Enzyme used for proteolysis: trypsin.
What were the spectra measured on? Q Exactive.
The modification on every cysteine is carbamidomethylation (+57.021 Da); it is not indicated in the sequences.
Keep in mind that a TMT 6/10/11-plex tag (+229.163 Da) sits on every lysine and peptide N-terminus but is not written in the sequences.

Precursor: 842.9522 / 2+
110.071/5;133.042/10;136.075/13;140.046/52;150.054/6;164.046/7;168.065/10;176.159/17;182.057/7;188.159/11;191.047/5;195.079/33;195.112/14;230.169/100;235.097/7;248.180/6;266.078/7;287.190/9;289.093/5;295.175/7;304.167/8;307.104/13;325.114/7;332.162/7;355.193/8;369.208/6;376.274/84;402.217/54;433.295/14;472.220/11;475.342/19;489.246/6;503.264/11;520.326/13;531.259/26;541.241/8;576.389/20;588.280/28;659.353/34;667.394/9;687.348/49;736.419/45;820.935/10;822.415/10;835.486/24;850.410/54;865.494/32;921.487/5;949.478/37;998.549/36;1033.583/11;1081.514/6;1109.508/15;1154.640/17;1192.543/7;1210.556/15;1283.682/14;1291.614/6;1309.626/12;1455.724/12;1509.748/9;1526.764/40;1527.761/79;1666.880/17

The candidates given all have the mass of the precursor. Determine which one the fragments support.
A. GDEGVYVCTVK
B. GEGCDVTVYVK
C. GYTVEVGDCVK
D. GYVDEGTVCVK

Answer: A
Matched b and y ions: 18 for A, 5 for B, 5 for C and 7 for D.

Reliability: very strong
Matched peaks:
376.274,y1
475.342,y2
576.389,y3
736.419,y4
835.486,y5
998.549,y6
1154.640,y8
1283.682,y9
287.190,b1
402.217,b2
531.259,b3
588.280,b4
687.348,b5
850.410,b6
949.478,b7
1109.508,b8
1210.556,b9
1309.626,b10
1192.543,b9-H2O
1291.614,b10-H2O
503.264,a3
659.353,a5
822.415,a6
921.487,a7
1081.514,a8
133.042,immonium C(cam)
136.075,immonium Y
230.169,intact tag